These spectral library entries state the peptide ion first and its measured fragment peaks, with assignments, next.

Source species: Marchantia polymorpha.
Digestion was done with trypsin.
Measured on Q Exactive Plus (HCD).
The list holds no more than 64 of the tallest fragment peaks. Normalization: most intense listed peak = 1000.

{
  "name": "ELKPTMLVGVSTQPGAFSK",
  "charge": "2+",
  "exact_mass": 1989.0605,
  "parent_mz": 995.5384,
  "masses": [101.071, 120.081, 129.102, 147.112, 175.119, 183.112, 215.138, 226.118, 230.113, 234.144, 242.186, 243.133, 311.170, 329.181, 330.147, 347.166, 353.218, 371.229, 381.212, 443.231, 468.282, 475.225, 542.302, 571.327, 588.314, 606.323, 670.393, 682.361, 698.389, 700.371, 717.356, 718.307, 734.382, 795.444, 810.425, 813.454, 831.357, 835.431, 855.367, 874.473, 886.876, 894.510, 912.521, 922.461, 931.514, 946.413, 986.556, 987.446, 1014.529, 1021.527, 1068.609, 1078.550, 1133.474, 1177.618, 1248.501, 1290.701, 1361.589, 1384.748, 1421.746, 1475.627, 1492.771, 1522.793, 1619.843, 1661.711],
  "heights": [64, 26, 1000, 26, 59, 25, 63, 24, 22, 57, 34, 28, 77, 32, 49, 26, 31, 41, 67, 74, 24, 34, 57, 36, 27, 421, 43, 26, 35, 27, 29, 58, 23, 30, 39, 37, 48, 38, 80, 127, 50, 36, 52, 156, 29, 27, 154, 54, 32, 45, 35, 272, 70, 150, 80, 87, 44, 41, 31, 59, 61, 26, 345, 30],
  "annotation": ["immonium Q", "immonium F", "y1-H2O", "y1", "", "", "a2", "internal QP", "internal TQ", "y2", "internal LK", "b2", "", "", "internal PTM", "", "b3-H2O", "b3", "y3", "internal PTML", "b4", "", "internal PTMLV", "", "y6-H2O", "y6", "", "b6-H2O", "", "b6", "y7-NH3", "", "y7", "b7-H2O", "y16++", "b7", "", "y8", "", "y17++", "", "b8-H2O", "b8", "y9", "", "", "", "", "", "y10", "b10", "y11", "", "y12", "", "y13", "", "b13", "y14", "", "", "y15", "y16", ""]
}
Est. probability: 0.99

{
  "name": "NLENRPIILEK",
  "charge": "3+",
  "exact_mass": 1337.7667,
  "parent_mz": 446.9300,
  "masses": [102.055, 104.053, 110.071, 120.081, 129.102, 130.086, 136.075, 141.102, 143.118, 147.112, 149.023, 149.044, 155.117, 167.055, 168.055, 169.051, 175.118, 183.112, 183.148, 200.139, 201.122, 211.143, 215.138, 221.092, 223.062, 225.042, 228.134, 232.139, 240.134, 243.133, 258.144, 276.155, 308.123, 323.121, 324.178, 343.014, 359.027, 361.025, 389.239, 401.213, 412.242, 429.087, 431.085, 435.577, 470.308, 471.311, 491.805, 502.323, 547.321, 556.325, 610.326, 612.866, 617.859, 647.352, 664.302, 672.427, 723.412, 728.443, 729.447, 762.371, 808.502, 836.497, 846.476, 965.538],
  "heights": [72, 98, 30, 46, 180, 135, 171, 70, 29, 201, 61, 32, 73, 120, 25, 50, 70, 86, 54, 305, 28, 33, 34, 30, 55, 30, 39, 43, 36, 30, 103, 63, 26, 36, 23, 63, 217, 1000, 72, 81, 67, 28, 126, 87, 61, 109, 140, 52, 81, 243, 27, 58, 89, 40, 34, 33, 61, 26, 71, 62, 23, 83, 24, 39],
  "annotation": ["immonium E", "", "", "", "y1-H2O", "y1-NH3", "", "", "", "y1", "", "", "", "", "", "", "", "", "", "a2", "", "", "", "", "", "", "b2", "", "", "", "y2-H2O", "y2", "", "", "", "", "", "", "y3", "", "", "", "", "", "", "", "y8++", "y4", "y9-H2O++", "y9++", "", "y10++", "", "", "", "", "", "", "", "", "", "", "", ""]
}
Est. probability: 0.99

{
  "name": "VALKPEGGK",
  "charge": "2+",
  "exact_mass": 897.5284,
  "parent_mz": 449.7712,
  "masses": [101.071, 101.107, 102.055, 110.072, 112.087, 118.668, 120.081, 128.081, 129.092, 129.102, 130.086, 142.109, 143.118, 147.112, 157.133, 158.092, 159.100, 169.061, 170.105, 171.112, 171.149, 173.128, 175.119, 186.124, 199.144, 199.180, 204.134, 210.021, 210.472, 223.106, 227.101, 228.170, 242.186, 261.154, 284.124, 284.194, 304.165, 308.175, 328.198, 329.192, 341.143, 346.990, 361.026, 363.025, 364.023, 364.717, 399.204, 400.236, 421.606, 440.227, 469.238, 487.250, 554.300, 585.270, 597.330, 615.344, 625.374, 653.367, 683.504, 699.345, 710.404, 728.425, 778.369, 799.466],
  "heights": [43, 38, 58, 125, 103, 34, 45, 51, 53, 1000, 109, 51, 329, 173, 55, 26, 41, 49, 32, 393, 105, 28, 212, 43, 42, 36, 36, 27, 30, 37, 42, 71, 173, 193, 41, 41, 38, 61, 40, 34, 37, 29, 135, 200, 53, 116, 40, 453, 36, 39, 76, 827, 70, 55, 48, 333, 51, 59, 38, 50, 41, 339, 29, 213],
  "annotation": ["", "immonium K", "immonium E", "", "", "", "", "", "", "y1-H2O", "y1-NH3", "", "a2", "y1", "", "", "", "", "", "b2", "", "", "", "y2-H2O", "", "", "y2", "", "", "", "internal PE", "", "internal LK", "y3", "internal PEG", "b3", "", "y6++", "", "", "internal PEGG", "", "", "", "", "y7++", "", "y8++", "", "", "y5-H2O", "y5", "", "", "y6-H2O", "y6", "", "", "", "", "", "y7", "", "y8"]
}
Est. probability: 0.99